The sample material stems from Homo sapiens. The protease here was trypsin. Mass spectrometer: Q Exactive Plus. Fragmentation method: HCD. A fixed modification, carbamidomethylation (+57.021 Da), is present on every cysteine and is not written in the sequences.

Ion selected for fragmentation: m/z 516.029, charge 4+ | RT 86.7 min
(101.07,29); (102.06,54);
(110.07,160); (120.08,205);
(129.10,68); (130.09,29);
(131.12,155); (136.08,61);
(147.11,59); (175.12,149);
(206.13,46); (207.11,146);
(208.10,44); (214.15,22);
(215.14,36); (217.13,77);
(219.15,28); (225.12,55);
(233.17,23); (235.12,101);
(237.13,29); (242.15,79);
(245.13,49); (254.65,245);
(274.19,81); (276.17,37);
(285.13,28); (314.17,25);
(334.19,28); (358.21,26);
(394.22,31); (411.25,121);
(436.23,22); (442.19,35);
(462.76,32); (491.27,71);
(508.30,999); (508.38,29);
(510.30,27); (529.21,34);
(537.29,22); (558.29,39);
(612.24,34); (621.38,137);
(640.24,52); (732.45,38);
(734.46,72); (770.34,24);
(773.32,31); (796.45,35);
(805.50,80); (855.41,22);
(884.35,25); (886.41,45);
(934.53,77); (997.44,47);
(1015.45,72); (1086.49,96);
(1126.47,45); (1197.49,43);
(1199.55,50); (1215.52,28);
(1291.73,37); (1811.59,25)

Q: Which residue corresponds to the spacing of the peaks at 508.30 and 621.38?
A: The residue matching the gap of 113.08 is leucine or isoleucine (L/I), residue mass 113.08.

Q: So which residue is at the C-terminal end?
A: R = arginine.

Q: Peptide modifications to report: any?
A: Negative.

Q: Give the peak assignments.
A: imm(Q) at 101.07, imm(E) at 102.06, imm(H) at 110.07, imm(F) at 120.08, y1 at 175.12, y3++ at 206.13, a2 at 214.15, PF-CO internal at 217.13, b2-NH3 at 225.12, HV internal at 237.13, b2 at 242.15, PF internal at 245.13, y4++ at 254.65, y2 at 274.19, FH internal at 285.13, IEA internal at 314.17, PHV internal at 334.19, PFI internal at 358.21, y3-NH3 at 394.22, y3 at 411.25, y4-NH3 at 491.27, y4 at 508.30, DEFH internal at 529.21, PFIEA internal at 558.29, y5 at 621.38, y6 at 734.46, b6 at 770.34, y7 at 805.50, b8-NH3 at 997.44

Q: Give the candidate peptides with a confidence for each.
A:
  LQDEFHPFIEALLPHVR (0.99)

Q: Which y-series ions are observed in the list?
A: y1, y2, y3, y4, y5, y6 and y7.

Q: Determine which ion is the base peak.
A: You are looking at y4 at m/z 508.30, which corresponds to the last 4 residues (PHVR), charge 1+.